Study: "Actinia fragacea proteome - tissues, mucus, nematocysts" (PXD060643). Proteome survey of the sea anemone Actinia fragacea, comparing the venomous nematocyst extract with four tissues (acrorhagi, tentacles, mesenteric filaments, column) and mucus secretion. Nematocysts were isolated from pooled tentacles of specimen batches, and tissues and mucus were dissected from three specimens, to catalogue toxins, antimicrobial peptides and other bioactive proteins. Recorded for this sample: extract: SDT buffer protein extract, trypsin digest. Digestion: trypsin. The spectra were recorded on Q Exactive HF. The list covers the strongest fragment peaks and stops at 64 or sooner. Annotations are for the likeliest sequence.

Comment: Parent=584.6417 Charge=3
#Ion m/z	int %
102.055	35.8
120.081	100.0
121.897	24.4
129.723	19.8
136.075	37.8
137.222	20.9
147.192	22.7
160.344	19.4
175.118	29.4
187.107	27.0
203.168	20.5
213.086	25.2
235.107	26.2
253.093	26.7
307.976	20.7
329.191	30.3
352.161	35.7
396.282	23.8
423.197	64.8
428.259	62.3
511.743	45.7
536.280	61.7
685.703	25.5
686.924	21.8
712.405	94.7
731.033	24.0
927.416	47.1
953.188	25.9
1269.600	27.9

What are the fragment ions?
175.118 is y(1), 329.191 is y(3), 428.259 is y(4), 712.405 is y(7), 253.093 is b(2), 352.161 is b(3), 423.197 is b(4), 536.280 is b(5), 927.416 is b(8), 511.743 is b(9)-H2O²⁺, 102.055 is imm(E), 120.081 is imm(F)

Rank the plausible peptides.
- DHVAIFDELGNLVGPR - secure

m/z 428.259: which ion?
What appears at m/z 428.259 is y(4), namely the last 4 residues (VGPR), charge 1+.

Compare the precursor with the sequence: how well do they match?
By calculation the m/z is 584.6407, which means an error of +1.7 ppm.

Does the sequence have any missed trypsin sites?
No missed sites.

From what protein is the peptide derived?
Uncharacterized protein LOC116291235 (LOC116291235, A0A6P8HNI1, Actinia tenebrosa), residues 612 to 627.